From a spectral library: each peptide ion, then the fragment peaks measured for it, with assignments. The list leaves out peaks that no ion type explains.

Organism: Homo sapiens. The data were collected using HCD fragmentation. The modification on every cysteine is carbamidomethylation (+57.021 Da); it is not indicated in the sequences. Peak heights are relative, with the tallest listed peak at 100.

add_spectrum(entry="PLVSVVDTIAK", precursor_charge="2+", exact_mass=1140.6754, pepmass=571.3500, peak_mz=[129.103,130.087,147.114,183.150,185.166,187.108,197.130,200.140,201.124,211.145,213.160,215.140,217.082,218.151,268.167,286.177,298.141,300.194,310.214,316.153,331.236,379.238,397.249,401.202,415.223,432.283,478.305,496.319,547.312,646.380,710.411,745.444,793.449,814.477,832.481,913.546,914.551,931.549,1044.635], h=[12,6,12,99,3,4,2,3,2,100,3,2,2,12,4,4,3,2,22,3,6,7,4,4,2,15,5,2,11,21,4,15,2,2,67,2,3,75,20], annotation=["y1-H2O","y1-NH3","y1","a2","int. LV-CO","int. VS","int. TI-H2O","y2-H2O","y2-NH3","b2","int. LV","int. TI","int. DT","y2","int. VSV-H2O","int. VSV","int. VDT-H2O","int. LVS","b3","int. VDT","y3","b4-H2O","b4","int. SVVD","int. VVDT","y4","b5-H2O","b5","y5","y6","b7","y7","b8-H2O","y8-H2O","y8","y9-H2O","y9-H2O iso1","y9","y10"])
Assignment confidence: 99%

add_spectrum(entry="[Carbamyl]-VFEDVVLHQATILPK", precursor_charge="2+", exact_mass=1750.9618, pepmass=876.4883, peak_mz=[120.081,129.102,130.086,143.082,147.113,211.145,215.139,226.155,244.165,245.077,249.124,251.150,266.125,277.119,290.150,314.172,337.162,344.146,357.249,379.209,392.145,419.192,438.209,450.246,491.213,534.219,571.380,633.288,642.417,732.354,753.456,770.474,907.536,982.497,1020.618,1093.540,1110.555,1119.688,1181.593,1264.637,1265.625,1282.642,1333.784,1377.718,1378.717], h=[15,12,6,13,16,3,5,14,100,3,5,4,6,11,15,3,4,4,11,3,43,8,5,4,18,28,5,18,5,8,4,5,16,6,10,3,5,10,6,11,7,9,7,7,8], annotation=["imm. F","y1-H2O","y1-NH3","b1","y1","int. LP","int. TI","y2-H2O","y2","int. ED","int. FE-CO","int. LH","int. HQ","int. FE","b2","int. DVV","int. HQA","int. EDV","y3","int. LHQ","int. FED","b3","int. HQAT","int. LHQA","int. FEDV","b4","y5","b5","y6","b6","y7-NH3","y7","y8","b8","y9","b9-NH3","b9","y10","b10","b11-H2O","b11-NH3","b11","y12","b12-H2O","b12-H2O iso1"])
Assignment confidence: 99%

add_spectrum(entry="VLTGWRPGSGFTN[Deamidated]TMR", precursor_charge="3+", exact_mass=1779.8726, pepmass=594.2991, peak_mz=[120.081,159.092,175.119,185.165,187.144,197.128,213.160,215.139,289.133,400.211,407.207,501.256,504.224,522.234,534.746,604.284,612.796,623.285,705.833,725.346,734.344,775.870,776.364,784.869,832.408,832.910,841.411,1068.480], h=[14,11,20,72,12,3,26,23,6,3,64,14,3,13,4,4,3,7,6,3,34,5,9,100,4,8,23,25], annotation=["imm. F","imm. W","y1","a2","int. LT-CO","int. LT-H2O","b2","int. LT","y2-NH3","int. GWR","y3","int. TGWR","y4-H2O","y4","y10++","y11-NH3++","y11++","y5","y12++","y13-H2O++","y13++","y14-H2O++","y14-NH3++","y14++","y15-H2O++","y15-H2O++ iso1","y15++","y10"])
Assignment confidence: 99%

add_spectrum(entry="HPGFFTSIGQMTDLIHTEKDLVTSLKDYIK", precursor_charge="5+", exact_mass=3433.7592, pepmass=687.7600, peak_mz=[110.072,120.081,129.103,130.087,136.076,147.113,173.129,185.165,186.088,199.181,201.124,213.161,227.176,235.121,378.678,423.261,439.211,484.277,538.291,586.277,666.382,669.313,684.362,711.060,744.742,756.347,774.357,788.425,826.959,850.117,866.503,869.438,886.479,887.449,895.494,895.995,944.474,952.034,967.552,1008.572,1054.531,1066.092,1066.612,1072.508,1116.606,1182.143], h=[26,74,41,14,20,29,27,13,53,28,19,11,19,42,32,19,20,10,13,22,17,29,11,12,46,100,90,68,17,63,17,13,10,29,29,38,16,17,64,11,12,10,28,16,25,23], annotation=["imm. H","imm. F","y1-H2O","y1-NH3","imm. Y","y1","int. SI-CO","int. LV-CO","int. GQ","int. LI-CO","int. SI","int. LV","int. LI","b2","b7-H2O++","y3","b4","y8++","y4","b5","y5","b6-H2O","prec-NH3^5","y18+++","y19+++","b7-H2O","b7","y20+++","y14++","y22+++","y7","b8-H2O","y15-H2O++","b8","y15++","y15++ iso1","b9","y16++","y8","y17++","b10-H2O","y18++","y9","b10","y19++","y20++"])
Assignment confidence: 99%

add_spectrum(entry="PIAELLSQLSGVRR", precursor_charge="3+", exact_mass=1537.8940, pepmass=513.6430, peak_mz=[101.071,102.055,112.087,158.092,175.119,183.149,211.144,282.181,314.170,411.225,427.254,451.763,470.286,508.303,556.335,557.316,564.846,574.343,620.362,629.367,655.881,664.885,670.399,687.424,721.428,798.463,885.490,902.520,998.573,1111.662], h=[9,13,6,4,40,100,24,9,36,5,6,9,4,12,4,14,25,7,5,19,6,83,10,4,26,7,24,11,10,4], annotation=["imm. Q","imm. E","imm. R-NH3","y1-NH3","y1","a2","b2","b3","int. IAE","b4","int. IAEL","y8++","y4-NH3","y9++","y5-H2O","y5-NH3","y10++","y5","y11-H2O++","y11++","y12-H2O++","y12++","y6-NH3","y6","y13++","y7-NH3","y8-NH3","y8","y9-NH3","y10-NH3"])
Assignment confidence: 99%